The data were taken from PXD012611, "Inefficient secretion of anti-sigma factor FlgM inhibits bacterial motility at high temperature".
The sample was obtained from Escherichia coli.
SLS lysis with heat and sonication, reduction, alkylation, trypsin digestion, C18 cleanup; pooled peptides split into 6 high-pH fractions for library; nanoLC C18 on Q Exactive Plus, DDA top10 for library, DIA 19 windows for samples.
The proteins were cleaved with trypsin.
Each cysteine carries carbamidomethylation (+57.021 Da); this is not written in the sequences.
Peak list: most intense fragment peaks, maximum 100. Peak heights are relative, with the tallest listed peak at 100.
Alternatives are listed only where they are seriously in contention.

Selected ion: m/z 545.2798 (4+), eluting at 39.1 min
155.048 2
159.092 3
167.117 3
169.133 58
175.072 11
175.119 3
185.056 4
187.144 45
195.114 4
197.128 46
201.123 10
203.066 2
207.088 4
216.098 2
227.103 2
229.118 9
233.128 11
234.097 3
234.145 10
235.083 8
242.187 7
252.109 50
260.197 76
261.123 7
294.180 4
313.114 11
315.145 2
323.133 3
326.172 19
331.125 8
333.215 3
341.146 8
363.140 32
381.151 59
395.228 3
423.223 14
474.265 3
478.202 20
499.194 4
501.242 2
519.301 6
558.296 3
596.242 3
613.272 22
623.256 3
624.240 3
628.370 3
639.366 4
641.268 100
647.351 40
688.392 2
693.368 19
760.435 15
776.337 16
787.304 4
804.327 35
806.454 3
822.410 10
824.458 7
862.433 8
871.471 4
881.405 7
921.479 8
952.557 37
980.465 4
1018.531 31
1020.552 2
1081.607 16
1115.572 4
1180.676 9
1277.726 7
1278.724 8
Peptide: HNEPYYPPVEPARPVGDLK - confident
PTMs: none
Molecular formula: C100H148N26O29
Calculated mass: 2177.0906 Da
Matched intensity: 71%
Bonds covered: 11 of 18
Protein's organism: Escherichia coli
Ion assignments: int PP-CO (167.12), int PV-CO (169.13), int PP (195.11), int PV (197.13), int VE-CO (201.12), int EP (227.10), int VE (229.12), int PY-CO (233.13), b2-H2O+ (234.10), b2-NH3+ (235.08), y2-H2O+ (242.19), b2+ (252.11), y2+ (260.20), int PY (261.12), int PPV (294.18), int NEP-H2O (323.13), int PVE (326.17), int NEP (341.15), b3-H2O+ (363.14), b3+ (381.15), int PPVE (423.22), b4+ (478.20), a5+ (613.27), b5-H2O+ (623.26), b5-NH3+ (624.24), y6+ (628.37), y12++ (639.37), b5+ (641.27), a6+ (776.34), b6-NH3+ (787.30), b6+ (804.33), y9+ (952.56), y10+ (1081.61), y11+ (1180.68), y12+ (1277.73), y12+ iso1 (1278.72)